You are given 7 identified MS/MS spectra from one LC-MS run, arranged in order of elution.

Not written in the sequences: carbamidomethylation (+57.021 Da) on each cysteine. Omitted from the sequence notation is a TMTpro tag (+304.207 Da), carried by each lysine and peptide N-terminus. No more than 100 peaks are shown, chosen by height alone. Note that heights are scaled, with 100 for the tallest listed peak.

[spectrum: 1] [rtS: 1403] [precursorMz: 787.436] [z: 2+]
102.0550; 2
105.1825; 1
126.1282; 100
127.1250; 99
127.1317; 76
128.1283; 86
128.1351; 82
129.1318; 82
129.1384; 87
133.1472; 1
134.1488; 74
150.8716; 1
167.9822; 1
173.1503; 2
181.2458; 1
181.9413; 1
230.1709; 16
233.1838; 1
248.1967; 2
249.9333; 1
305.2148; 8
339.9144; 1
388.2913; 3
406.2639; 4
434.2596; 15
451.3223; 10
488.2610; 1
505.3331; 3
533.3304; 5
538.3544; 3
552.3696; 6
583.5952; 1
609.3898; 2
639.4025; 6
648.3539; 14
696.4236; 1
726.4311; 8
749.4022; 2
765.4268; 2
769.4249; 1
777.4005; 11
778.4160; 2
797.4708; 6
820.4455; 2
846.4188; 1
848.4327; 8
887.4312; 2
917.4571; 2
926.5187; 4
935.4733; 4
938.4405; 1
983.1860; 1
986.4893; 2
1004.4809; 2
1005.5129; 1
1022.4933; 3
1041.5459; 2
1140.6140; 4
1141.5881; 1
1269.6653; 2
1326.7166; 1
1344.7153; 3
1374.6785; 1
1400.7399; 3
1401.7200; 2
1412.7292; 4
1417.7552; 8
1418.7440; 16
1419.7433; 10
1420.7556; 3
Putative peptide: EVDEASSTK
Assignment confidence: high, 99%
Formula: C54[13C]14H114N12[15N]4O25; Explained intensity: 88%; Observed mass: 1572.857 Da
Assignments: [(102.0550, "immonium E"), (126.1282, "reporter ion"), (127.1250, "reporter ion"), (127.1317, "reporter ion"), (128.1283, "reporter ion"), (128.1351, "reporter ion"), (129.1318, "reporter ion"), (129.1384, "reporter ion"), (133.1472, "reporter ion"), (134.1488, "reporter ion"), (305.2148, "whole tag"), (406.2639, "a1"), (434.2596, "b1"), (451.3223, "y1"), (505.3331, "a2"), (533.3304, "b2"), (552.3696, "y2"), (639.4025, "y3"), (648.3539, "b3"), (726.4311, "y4"), (749.4022, "a4"), (777.4005, "b4"), (797.4708, "y5"), (820.4455, "a5"), (848.4327, "b5"), (917.4571, "b6-H2O"), (926.5187, "y6"), (935.4733, "b6"), (1004.4809, "b7-H2O"), (1022.4933, "b7"), (1041.5459, "y7"), (1140.6140, "y8")]

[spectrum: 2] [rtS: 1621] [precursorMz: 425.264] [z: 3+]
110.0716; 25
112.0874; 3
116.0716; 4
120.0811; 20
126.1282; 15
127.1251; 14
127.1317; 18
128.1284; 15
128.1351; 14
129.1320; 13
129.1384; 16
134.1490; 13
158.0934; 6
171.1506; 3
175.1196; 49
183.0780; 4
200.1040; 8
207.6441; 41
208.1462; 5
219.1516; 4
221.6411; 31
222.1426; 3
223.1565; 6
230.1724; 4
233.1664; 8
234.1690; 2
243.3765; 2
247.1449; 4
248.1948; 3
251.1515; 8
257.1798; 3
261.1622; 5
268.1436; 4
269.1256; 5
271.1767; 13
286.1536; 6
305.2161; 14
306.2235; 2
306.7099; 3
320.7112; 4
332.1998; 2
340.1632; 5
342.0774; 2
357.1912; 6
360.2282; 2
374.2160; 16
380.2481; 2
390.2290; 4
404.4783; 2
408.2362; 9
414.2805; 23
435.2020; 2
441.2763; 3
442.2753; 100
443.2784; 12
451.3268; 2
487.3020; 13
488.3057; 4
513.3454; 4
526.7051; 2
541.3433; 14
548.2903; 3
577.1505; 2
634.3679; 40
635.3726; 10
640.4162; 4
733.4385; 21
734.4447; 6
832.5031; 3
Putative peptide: HVVFIAQR
Assignment confidence: high, 99%
Formula: C53[13C]7H97N15[15N]2O13; Explained intensity: 82%; Observed mass: 1272.770 Da
Assignments: [(110.0716, "immonium H"), (112.0874, "immonium R-NH3"), (120.0811, "immonium F"), (126.1282, "reporter ion"), (127.1251, "reporter ion"), (127.1317, "reporter ion"), (128.1284, "reporter ion"), (128.1351, "reporter ion"), (129.1320, "reporter ion"), (129.1384, "reporter ion"), (134.1490, "reporter ion"), (158.0934, "y1-NH3"), (175.1196, "y1"), (200.1040, "int. AQ"), (219.1516, "int. VF-CO"), (221.6411, "b1^2"), (222.1426, "b1^2 iso1"), (233.1664, "int. FI-CO"), (234.1690, "int. FI-CO iso1"), (247.1449, "int. VF"), (261.1622, "int. FI"), (271.1767, "b2^2"), (286.1536, "y2-NH3"), (305.2161, "whole tag"), (320.7112, "b3^2"), (332.1998, "int. FIA"), (357.1912, "y3-NH3"), (360.2282, "int. VFI"), (374.2160, "y3"), (414.2805, "a1"), (442.2753, "b1"), (443.2784, "b1 iso1"), (487.3020, "y4"), (488.3057, "y4 iso1"), (513.3454, "a2"), (541.3433, "b2"), (634.3679, "y5"), (635.3726, "y5 iso1"), (640.4162, "b3"), (733.4385, "y6"), (734.4447, "y6 iso1"), (832.5031, "y7")]

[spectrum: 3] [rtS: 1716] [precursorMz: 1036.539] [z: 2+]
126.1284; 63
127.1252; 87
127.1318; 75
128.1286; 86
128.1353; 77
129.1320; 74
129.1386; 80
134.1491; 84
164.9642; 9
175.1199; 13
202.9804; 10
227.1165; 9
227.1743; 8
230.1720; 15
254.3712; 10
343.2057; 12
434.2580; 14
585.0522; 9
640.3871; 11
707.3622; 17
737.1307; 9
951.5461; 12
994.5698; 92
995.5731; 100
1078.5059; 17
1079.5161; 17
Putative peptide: EGTDQQDPIGSPVTPAR
Assignment confidence: fairly high, 90%
Formula: C81[13C]7H143N23[15N]2O32; Explained intensity: 91%; Observed mass: 2071.063 Da
Assignments: [(126.1284, "reporter ion"), (127.1252, "reporter ion"), (127.1318, "reporter ion"), (128.1286, "reporter ion"), (128.1353, "reporter ion"), (129.1320, "reporter ion"), (129.1386, "reporter ion"), (134.1491, "reporter ion"), (175.1199, "y1"), (343.2057, "y3"), (434.2580, "b1"), (640.3871, "y6"), (707.3622, "b4"), (994.5698, "y10"), (995.5731, "y10 iso1"), (1078.5059, "b7"), (1079.5161, "b7 iso1")]

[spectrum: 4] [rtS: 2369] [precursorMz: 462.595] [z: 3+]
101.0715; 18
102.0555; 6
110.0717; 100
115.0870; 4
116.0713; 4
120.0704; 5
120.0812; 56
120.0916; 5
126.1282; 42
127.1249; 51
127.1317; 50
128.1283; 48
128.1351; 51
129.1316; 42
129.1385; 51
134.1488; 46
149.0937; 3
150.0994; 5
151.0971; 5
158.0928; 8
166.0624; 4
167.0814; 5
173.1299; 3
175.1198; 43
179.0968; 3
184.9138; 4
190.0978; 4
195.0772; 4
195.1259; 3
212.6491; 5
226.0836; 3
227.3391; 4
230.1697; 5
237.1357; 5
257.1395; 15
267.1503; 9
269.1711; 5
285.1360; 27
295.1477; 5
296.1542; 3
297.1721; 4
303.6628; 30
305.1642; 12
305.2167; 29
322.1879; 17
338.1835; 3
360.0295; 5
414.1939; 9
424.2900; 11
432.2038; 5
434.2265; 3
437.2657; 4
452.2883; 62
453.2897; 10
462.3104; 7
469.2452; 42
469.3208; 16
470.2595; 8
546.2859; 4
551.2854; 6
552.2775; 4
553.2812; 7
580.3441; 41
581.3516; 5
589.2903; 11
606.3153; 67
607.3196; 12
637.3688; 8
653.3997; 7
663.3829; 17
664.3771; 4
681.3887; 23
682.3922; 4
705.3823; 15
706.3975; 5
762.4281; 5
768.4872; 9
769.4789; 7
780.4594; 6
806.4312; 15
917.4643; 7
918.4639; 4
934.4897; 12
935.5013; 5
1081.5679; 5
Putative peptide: FQTVHFFR
Assignment confidence: high, 99%
Formula: C61[13C]7H97N15[15N]2O14; Explained intensity: 81%; Observed mass: 1384.763 Da
Assignments: [(101.0715, "immonium Q"), (110.0717, "immonium H"), (120.0812, "immonium F"), (126.1282, "reporter ion"), (127.1249, "reporter ion"), (127.1317, "reporter ion"), (128.1283, "reporter ion"), (128.1351, "reporter ion"), (129.1316, "reporter ion"), (129.1385, "reporter ion"), (134.1488, "reporter ion"), (158.0928, "y1-NH3"), (175.1198, "y1"), (237.1357, "int. VH"), (257.1395, "int. HF-CO"), (285.1360, "int. HF"), (295.1477, "y4-NH3^2"), (303.6628, "y4^2"), (305.1642, "y2-NH3"), (305.2167, "whole tag"), (322.1879, "y2"), (338.1835, "int. TVH"), (424.2900, "a1"), (432.2038, "int. HFF"), (452.2883, "b1"), (453.2897, "b1 iso1"), (580.3441, "b2"), (581.3516, "b2 iso1"), (589.2903, "y4-NH3"), (606.3153, "y4"), (607.3196, "y4 iso1"), (653.3997, "a3"), (663.3829, "b3-H2O"), (681.3887, "b3"), (682.3922, "b3 iso1"), (705.3823, "y5"), (780.4594, "b4"), (806.4312, "y6"), (917.4643, "y7-NH3"), (918.4639, "y7-NH3 iso1"), (934.4897, "y7"), (935.5013, "y7 iso1")]

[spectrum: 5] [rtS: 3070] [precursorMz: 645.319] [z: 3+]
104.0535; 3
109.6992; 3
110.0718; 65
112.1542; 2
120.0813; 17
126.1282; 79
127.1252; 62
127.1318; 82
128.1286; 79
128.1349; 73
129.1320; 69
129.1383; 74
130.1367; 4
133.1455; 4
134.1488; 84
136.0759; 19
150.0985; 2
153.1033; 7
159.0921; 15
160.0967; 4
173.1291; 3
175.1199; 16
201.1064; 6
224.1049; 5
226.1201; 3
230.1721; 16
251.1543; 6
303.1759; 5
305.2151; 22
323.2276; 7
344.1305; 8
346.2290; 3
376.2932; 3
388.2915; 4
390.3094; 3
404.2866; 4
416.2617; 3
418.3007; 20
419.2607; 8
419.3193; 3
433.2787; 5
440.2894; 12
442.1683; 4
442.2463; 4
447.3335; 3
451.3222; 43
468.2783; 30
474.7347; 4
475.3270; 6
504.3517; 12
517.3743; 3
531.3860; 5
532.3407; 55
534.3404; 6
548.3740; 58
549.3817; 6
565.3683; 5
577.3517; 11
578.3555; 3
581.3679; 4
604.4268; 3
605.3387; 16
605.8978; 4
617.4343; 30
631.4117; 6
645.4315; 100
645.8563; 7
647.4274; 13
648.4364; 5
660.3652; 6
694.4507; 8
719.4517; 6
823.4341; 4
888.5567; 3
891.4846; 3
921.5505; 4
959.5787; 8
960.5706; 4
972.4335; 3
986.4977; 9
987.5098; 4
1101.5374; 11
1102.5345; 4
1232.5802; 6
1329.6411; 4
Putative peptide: YHPMDYYWWLR
Assignment confidence: high, 99%
Formula: C89[13C]7H125N19[15N]2O20S; Explained intensity: 62%; Observed mass: 1932.935 Da
Assignments: [(104.0535, "immonium M"), (110.0718, "immonium H"), (126.1282, "reporter ion"), (127.1252, "reporter ion"), (127.1318, "reporter ion"), (128.1286, "reporter ion"), (128.1349, "reporter ion"), (129.1320, "reporter ion"), (129.1383, "reporter ion"), (130.1367, "reporter ion"), (133.1455, "reporter ion"), (134.1488, "reporter ion"), (136.0759, "immonium Y"), (159.0921, "immonium W"), (160.0967, "immonium W iso1"), (175.1199, "y1"), (303.1759, "b2^2"), (305.2151, "whole tag"), (344.1305, "int. PMD"), (440.2894, "a1"), (468.2783, "b1"), (474.7347, "b5^2"), (577.3517, "a2"), (578.3555, "a2 iso1"), (605.3387, "b2"), (660.3652, "y4"), (823.4341, "y5"), (986.4977, "y6"), (987.5098, "y6 iso1"), (1101.5374, "y7"), (1102.5345, "y7 iso1"), (1232.5802, "y8"), (1329.6411, "y9")]

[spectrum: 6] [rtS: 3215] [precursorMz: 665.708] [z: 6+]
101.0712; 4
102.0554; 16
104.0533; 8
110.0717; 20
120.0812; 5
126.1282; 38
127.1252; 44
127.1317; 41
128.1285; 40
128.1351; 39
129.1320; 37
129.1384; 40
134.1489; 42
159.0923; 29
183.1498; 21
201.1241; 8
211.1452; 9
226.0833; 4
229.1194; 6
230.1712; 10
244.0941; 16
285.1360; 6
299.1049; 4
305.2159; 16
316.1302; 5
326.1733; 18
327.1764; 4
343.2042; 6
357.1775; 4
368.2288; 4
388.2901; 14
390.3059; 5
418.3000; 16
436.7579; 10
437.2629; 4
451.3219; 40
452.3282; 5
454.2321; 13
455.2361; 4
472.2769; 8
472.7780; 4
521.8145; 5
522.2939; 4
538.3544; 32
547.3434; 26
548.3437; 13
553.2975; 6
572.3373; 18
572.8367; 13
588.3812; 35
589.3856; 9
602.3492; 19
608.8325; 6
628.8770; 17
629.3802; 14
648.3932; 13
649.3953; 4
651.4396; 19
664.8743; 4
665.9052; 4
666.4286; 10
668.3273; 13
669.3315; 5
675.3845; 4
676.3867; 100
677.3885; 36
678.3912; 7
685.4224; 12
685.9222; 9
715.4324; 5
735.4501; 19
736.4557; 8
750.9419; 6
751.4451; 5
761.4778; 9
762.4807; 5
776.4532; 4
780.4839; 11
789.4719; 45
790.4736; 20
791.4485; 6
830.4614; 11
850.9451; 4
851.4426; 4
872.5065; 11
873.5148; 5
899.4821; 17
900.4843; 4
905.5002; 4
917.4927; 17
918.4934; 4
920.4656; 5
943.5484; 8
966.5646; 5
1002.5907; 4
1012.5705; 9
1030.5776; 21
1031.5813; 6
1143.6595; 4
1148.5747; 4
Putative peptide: IEEIPLDQVDIDKENEMLITVAHFHK
Assignment confidence: high, 99%
Formula: C161[13C]21H293N37[15N]6O53S; Explained intensity: 78%; Observed mass: 3988.204 Da
Assignments: [(101.0712, "immonium Q"), (102.0554, "immonium E"), (104.0533, "immonium M"), (110.0717, "immonium H"), (120.0812, "immonium F"), (126.1282, "reporter ion"), (127.1252, "reporter ion"), (127.1317, "reporter ion"), (128.1285, "reporter ion"), (128.1351, "reporter ion"), (129.1320, "reporter ion"), (129.1384, "reporter ion"), (134.1489, "reporter ion"), (183.1498, "int. IP-CO"), (201.1241, "int. TV"), (211.1452, "int. IP"), (229.1194, "int. LD"), (244.0941, "int. DQ"), (285.1360, "int. HF"), (305.2159, "whole tag"), (326.1733, "int. PLD"), (327.1764, "int. PLD iso1"), (357.1775, "int. LDQ"), (368.2288, "y3^2"), (390.3059, "a1"), (418.3000, "b1"), (436.7579, "y4^2"), (437.2629, "y4^2 iso1"), (451.3219, "y1"), (452.3282, "y1 iso1"), (454.2321, "int. PLDQ"), (455.2361, "int. PLDQ iso1"), (472.2769, "y5^2"), (472.7780, "y5^2 iso1"), (521.8145, "y6^2"), (547.3434, "b2"), (548.3437, "b2 iso1"), (553.2975, "int. PLDQV"), (572.3373, "y7^2"), (572.8367, "y7^2 iso1"), (588.3812, "y2"), (589.3856, "y2 iso1"), (628.8770, "y8^2"), (629.3802, "y8^2 iso1"), (648.3932, "a3"), (649.3953, "a3 iso1"), (668.3273, "int. PLDQVD"), (669.3315, "int. PLDQVD iso1"), (676.3867, "b3"), (677.3885, "b3 iso1"), (678.3912, "b3 iso2"), (685.4224, "y9^2"), (685.9222, "y9^2 iso1"), (735.4501, "y3"), (736.4557, "y3 iso1"), (750.9419, "y10^2"), (751.4451, "y10^2 iso1"), (761.4778, "a4"), (762.4807, "a4 iso1"), (776.4532, "int. DIDK"), (789.4719, "b4"), (790.4736, "b4 iso1"), (872.5065, "y4"), (873.5148, "y4 iso1"), (943.5484, "y5"), (1143.6595, "y7")]

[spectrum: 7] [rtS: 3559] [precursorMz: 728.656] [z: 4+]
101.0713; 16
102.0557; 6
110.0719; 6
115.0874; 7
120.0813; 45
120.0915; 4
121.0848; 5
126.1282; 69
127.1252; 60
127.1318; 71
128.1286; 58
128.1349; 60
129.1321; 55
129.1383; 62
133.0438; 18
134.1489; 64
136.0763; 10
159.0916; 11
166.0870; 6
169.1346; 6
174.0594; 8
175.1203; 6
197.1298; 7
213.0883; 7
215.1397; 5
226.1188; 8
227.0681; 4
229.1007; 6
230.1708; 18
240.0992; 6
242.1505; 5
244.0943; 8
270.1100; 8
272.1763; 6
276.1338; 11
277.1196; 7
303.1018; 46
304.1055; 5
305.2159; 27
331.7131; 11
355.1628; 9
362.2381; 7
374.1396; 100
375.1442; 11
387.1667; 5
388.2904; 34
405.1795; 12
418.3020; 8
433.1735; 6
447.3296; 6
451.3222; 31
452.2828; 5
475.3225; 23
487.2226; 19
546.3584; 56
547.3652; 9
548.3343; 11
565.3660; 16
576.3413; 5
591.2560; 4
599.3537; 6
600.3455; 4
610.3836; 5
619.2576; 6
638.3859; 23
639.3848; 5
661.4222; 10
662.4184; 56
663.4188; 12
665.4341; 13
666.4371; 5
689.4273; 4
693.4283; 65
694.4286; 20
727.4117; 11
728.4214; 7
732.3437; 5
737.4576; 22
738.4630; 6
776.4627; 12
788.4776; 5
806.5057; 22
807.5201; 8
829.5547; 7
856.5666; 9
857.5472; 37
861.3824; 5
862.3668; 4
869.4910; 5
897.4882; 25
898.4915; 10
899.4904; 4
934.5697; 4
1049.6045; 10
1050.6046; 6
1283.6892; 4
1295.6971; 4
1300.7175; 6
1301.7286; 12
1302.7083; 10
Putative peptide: GLAFIQDPDGYWIEILNPNK
Assignment confidence: high, 99%
Formula: C124[13C]14H209N27[15N]4O37; Explained intensity: 60%; Observed mass: 2910.595 Da
Assignments: [(101.0713, "immonium Q"), (102.0557, "immonium E"), (120.0813, "immonium F"), (121.0848, "immonium F iso1"), (126.1282, "reporter ion"), (127.1252, "reporter ion"), (127.1318, "reporter ion"), (128.1286, "reporter ion"), (128.1349, "reporter ion"), (129.1321, "reporter ion"), (129.1383, "reporter ion"), (134.1489, "reporter ion"), (136.0763, "immonium Y"), (159.0916, "immonium W"), (270.1100, "int. PDG"), (305.2159, "whole tag"), (331.7131, "y3^2"), (362.2381, "b1"), (433.1735, "int. PDGY"), (447.3296, "a2"), (451.3222, "y1"), (475.3225, "b2"), (546.3584, "b3"), (547.3652, "b3 iso1"), (548.3343, "y2-NH3"), (565.3660, "y2"), (619.2576, "int. PDGYW"), (662.4184, "y3"), (663.4188, "y3 iso1"), (665.4341, "a4"), (666.4371, "a4 iso1"), (693.4283, "b4"), (694.4286, "b4 iso1"), (732.3437, "int. PDGYWI"), (776.4627, "y4"), (806.5057, "b5"), (934.5697, "b6"), (1049.6045, "b7"), (1050.6046, "b7 iso1")]

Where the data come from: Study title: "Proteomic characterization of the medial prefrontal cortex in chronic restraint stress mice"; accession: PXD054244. Organism of origin: Mus musculus. Sample details: material: medial prefrontal cortex. The sample was digested using trypsin. The instrument was Orbitrap Fusion Lumos.